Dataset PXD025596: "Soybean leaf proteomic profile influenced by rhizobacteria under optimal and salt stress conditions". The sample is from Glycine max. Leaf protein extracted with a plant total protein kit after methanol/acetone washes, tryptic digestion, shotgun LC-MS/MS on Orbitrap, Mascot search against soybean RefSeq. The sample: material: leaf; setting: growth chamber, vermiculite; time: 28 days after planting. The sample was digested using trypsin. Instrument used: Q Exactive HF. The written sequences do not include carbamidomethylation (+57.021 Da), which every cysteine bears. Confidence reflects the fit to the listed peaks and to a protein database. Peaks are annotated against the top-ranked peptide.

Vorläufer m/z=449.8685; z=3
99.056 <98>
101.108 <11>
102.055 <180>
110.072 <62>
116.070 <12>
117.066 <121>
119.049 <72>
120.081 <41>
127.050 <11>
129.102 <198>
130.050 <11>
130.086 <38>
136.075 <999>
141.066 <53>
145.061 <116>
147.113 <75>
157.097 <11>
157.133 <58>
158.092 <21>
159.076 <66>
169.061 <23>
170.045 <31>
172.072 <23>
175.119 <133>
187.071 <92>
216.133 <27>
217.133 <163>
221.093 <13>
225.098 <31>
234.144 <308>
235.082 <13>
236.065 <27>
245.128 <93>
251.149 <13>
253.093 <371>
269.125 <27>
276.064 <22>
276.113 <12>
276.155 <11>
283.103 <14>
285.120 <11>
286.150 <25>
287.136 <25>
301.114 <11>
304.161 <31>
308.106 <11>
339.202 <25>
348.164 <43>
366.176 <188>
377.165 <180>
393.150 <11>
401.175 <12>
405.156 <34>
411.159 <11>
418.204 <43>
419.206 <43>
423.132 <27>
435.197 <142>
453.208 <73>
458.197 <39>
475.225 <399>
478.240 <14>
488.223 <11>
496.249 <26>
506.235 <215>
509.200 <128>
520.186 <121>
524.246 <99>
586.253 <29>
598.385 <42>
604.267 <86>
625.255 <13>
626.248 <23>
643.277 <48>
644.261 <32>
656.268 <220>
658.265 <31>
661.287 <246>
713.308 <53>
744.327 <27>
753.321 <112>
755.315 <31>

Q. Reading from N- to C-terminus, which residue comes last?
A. The residue is arginine (R).

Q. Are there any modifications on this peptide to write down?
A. No modification to report.

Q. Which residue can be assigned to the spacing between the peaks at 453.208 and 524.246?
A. The gap is 71.038, which matches alanine (A), residue mass 71.037.

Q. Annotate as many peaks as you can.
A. y1 175.119, y2 304.161, y3 418.204, y4 475.225, y5 604.267, y6 661.287, b2 253.093, b2++ 127.050, b3 366.176, b4 453.208, b5 524.246, b7 744.327, y1-NH3 158.092, y2-H2O 286.150, y2-NH3 287.136, y3-NH3 401.175, y4-NH3 458.197, y5-H2O 586.253, y6-H2O 643.277, y6-NH3 644.261, b2-H2O 235.082, b3-H2O 348.164, b4-H2O 435.197, b5-H2O 506.235, a2 225.098, a5 496.249, SA-H2O internal 141.066, SA internal 159.076, GE-H2O internal 169.061, GN internal 172.072, GE internal 187.071, YG internal 221.093, HI internal 251.149, EGN-H2O internal 283.103, EGN internal 301.114, immonium E 102.055, immonium H 110.072, immonium Y 136.075

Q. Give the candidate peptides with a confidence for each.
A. DHISAYGEGNER
Assignment confidence: 99%
Alternative assignments: -

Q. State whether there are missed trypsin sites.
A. There are none.

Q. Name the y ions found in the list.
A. y1, y2, y3, y4, y5 and y6.

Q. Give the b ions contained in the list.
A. b2, b3, b4, b5 and b7.